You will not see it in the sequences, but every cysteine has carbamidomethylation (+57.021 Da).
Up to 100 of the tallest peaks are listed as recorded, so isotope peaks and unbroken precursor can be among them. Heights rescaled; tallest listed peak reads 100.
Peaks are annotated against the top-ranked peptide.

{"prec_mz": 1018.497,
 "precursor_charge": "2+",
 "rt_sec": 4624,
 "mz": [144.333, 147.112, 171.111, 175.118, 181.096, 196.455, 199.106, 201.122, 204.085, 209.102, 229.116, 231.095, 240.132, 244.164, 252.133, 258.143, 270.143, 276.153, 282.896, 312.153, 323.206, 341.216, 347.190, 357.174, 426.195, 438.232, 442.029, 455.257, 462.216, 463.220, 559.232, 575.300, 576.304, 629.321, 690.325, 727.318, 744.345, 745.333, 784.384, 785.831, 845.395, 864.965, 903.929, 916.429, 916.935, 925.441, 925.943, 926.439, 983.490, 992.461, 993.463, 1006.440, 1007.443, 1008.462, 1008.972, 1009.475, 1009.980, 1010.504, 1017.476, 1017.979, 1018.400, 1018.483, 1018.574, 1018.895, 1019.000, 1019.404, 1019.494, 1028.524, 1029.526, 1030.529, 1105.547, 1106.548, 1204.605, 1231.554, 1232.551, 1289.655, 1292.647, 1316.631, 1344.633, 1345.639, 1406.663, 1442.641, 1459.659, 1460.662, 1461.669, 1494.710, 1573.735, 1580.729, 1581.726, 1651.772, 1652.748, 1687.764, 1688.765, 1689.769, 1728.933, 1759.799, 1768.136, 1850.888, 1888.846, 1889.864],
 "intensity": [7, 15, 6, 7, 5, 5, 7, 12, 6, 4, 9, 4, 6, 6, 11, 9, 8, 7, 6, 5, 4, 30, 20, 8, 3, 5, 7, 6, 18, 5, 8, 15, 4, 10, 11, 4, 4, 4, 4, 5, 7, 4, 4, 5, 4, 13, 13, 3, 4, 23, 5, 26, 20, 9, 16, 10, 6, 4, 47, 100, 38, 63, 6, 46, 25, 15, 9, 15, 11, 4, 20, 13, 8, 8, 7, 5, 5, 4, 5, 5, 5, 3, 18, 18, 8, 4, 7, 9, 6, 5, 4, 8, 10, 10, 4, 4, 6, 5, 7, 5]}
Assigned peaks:
| m/z | ion |
|---|---|
| 147.112 | y1 +K |
| 244.164 | y2 +P |
| 341.216 | y3 +P |
| 455.257 | y4 +N |
| 629.321 | y6 +SS |
| 744.345 | y7 +D |
| 845.395 | y8 +T |
| 992.461 | y9 +F |
| 1105.547 | y10 +I |
| 1204.605 | y11 +V |
| 1406.663 | y13 +DS |
| 1580.729 | y15 +SS |
| 1651.772 | y16 +A |
| 925.441 | y18^2 +PT |
| 745.333 | b8 |
| 323.206 | y3-H2O |
| 916.429 | y18-H2O^2 |
| 438.232 | b5-H2O |
| 727.318 | b8-H2O |
| 1018.483 | p^2 |
| 252.133 | int PTA-H2O |
| 270.143 | int PTA |
| 357.174 | int PTAS |
| 559.232 | int PTASSD |
| 916.935 | y18-H2O^2 isotope |
| 925.943 | y18^2 isotope |
| 926.439 | y18^2 2nd isotope |
| 993.463 | y9 isotope |
| 1106.548 | y10 isotope |
| 1581.726 | y15 isotope |
Proposed sequence: SVPTASSDSVIFTDSSNPPK
Confidence: 0.99
Close rivals: none
PTMs: none | Calculated monoisotopic mass: 2034.9746 Da | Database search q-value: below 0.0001 | Observed mass: 2034.979 Da | Order not fixed by the main ion series: S1-V2, P3-T4
Apparently also in the isolation window: EVTEFERDPQLDIDAEK [z=2] - b2 229.116, y2 276.153, y3 347.190, y4 462.216, y5 575.300, y6 690.325, b8 1006.440, y9 1028.524, b10 1231.554, b11 1344.633, b12 1459.659, b14 1687.764

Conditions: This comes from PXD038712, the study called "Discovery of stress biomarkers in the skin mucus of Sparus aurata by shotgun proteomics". Sample from Sparus aurata. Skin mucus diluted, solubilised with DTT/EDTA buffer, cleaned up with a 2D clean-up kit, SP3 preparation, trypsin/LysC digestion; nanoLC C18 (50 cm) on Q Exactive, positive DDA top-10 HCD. Sample conditions: material: skin mucus; treatment: hypoxia. Proteins were digested with trypsin. Source instrument: Q Exactive.